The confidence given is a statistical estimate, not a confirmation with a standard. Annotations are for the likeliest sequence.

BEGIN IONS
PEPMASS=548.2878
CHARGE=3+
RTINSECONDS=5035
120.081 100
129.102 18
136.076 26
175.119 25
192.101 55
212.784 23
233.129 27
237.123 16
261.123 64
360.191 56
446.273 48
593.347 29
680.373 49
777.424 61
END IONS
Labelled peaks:
- y1 +R, 175.119
- y4 +GLT, 446.273
- y5 +F, 593.347
- y6 +S, 680.373
- y7 +P, 777.424
- a2, 237.123
- internal PY-CO, 233.129
- internal PY, 261.123
- internal PYV, 360.191
- immonium F, 120.081
- immonium Y, 136.076
Candidates, best first:
* YTPYVIEPSFGLTR | 0.90
Molecular formula: C78H115N17O22; Explained intensity: 84%; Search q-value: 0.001; Neutral mass: 1641.842 Da; Order taken from the database: Y1-E7, G11-T13

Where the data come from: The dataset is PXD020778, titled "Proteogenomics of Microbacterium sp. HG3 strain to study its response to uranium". The sample originates from Microbacterium sp. Sample details: strain: HG3. Peptides were generated by digestion with trypsin. The measurements were made on Q Exactive HF.